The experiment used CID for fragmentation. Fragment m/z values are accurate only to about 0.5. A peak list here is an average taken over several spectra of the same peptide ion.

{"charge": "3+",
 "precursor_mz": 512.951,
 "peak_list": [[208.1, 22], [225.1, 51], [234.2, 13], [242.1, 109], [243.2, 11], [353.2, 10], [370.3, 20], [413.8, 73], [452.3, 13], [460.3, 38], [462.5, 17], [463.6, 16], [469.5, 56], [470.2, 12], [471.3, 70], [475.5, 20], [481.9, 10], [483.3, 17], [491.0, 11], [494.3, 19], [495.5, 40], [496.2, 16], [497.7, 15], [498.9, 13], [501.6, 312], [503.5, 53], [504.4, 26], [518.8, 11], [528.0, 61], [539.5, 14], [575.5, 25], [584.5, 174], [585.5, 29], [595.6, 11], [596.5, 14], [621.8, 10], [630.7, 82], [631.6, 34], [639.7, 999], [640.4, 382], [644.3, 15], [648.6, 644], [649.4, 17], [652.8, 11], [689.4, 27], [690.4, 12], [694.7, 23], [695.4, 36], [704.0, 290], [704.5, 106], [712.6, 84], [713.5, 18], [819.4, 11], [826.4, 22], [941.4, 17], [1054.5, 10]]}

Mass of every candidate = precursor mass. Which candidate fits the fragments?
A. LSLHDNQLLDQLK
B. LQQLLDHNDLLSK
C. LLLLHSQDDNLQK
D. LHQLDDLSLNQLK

B fits best. Ion matches (b and y): 5 for A, 22 for B, 5 for C and 5 for D.

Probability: 0.99
What each peak is: y4 (460.3), y6 (689.4), y7 (826.4), y7++ (413.8), y8++ (471.3), y9++ (528.0), y10++ (584.5), y11++ (648.6), y12++ (712.6), b2 (242.1), b2-NH3 (225.1), y11-H2O++ or y11-NH3++ (639.7), y6 isotope (690.4)